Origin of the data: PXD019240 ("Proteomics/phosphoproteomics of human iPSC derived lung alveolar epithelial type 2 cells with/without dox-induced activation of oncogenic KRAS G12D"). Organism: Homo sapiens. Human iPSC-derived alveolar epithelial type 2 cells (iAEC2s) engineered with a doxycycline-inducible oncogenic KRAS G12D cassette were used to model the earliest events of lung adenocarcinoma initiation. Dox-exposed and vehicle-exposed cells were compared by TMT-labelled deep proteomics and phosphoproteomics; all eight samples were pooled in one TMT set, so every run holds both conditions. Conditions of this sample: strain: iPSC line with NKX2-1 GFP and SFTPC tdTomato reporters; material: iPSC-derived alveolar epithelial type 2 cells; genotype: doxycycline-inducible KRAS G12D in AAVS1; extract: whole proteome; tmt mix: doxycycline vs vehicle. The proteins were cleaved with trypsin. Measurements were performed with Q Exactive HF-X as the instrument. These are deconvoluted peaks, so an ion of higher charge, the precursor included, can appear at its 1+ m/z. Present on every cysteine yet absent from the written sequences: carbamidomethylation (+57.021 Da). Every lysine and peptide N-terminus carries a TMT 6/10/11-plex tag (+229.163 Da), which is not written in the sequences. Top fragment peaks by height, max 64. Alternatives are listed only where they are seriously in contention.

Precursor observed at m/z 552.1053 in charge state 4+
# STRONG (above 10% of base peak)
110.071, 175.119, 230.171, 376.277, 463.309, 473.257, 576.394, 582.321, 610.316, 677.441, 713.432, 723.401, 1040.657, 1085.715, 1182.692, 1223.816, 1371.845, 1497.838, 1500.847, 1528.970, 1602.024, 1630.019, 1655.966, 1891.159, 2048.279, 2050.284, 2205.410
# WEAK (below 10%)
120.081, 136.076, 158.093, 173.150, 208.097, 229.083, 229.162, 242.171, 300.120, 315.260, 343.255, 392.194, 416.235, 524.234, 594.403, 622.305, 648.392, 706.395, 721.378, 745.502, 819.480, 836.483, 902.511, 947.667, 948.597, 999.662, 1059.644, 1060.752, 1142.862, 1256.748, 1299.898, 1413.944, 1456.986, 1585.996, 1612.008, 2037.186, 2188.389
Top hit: IKKLENDTISK
Estimated confidence: confident, 99%
Molecular formula: C88[13C]16H181N19[15N]4O27 | Theoretical neutral mass: 2204.3915 Da | Share of listed intensity explained: 37% | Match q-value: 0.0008 | Source protein: Coiled-coil domain-containing protein 6 (CCDC6, Q16204) | Location: 178-188 | Observed mass: 2204.392 Da
What each peak is: 230.171 whole tag; 315.260 a1+; 343.255 b1+; 376.277 y1+; 463.309 y2+; 576.394 y3+; 677.441 y4+; 1299.898 b5+; 1413.944 b6+; 1528.970 b7+; 1602.024 a8+; 1612.008 b8-H2O+; 1630.019 b8+; 2205.410 p+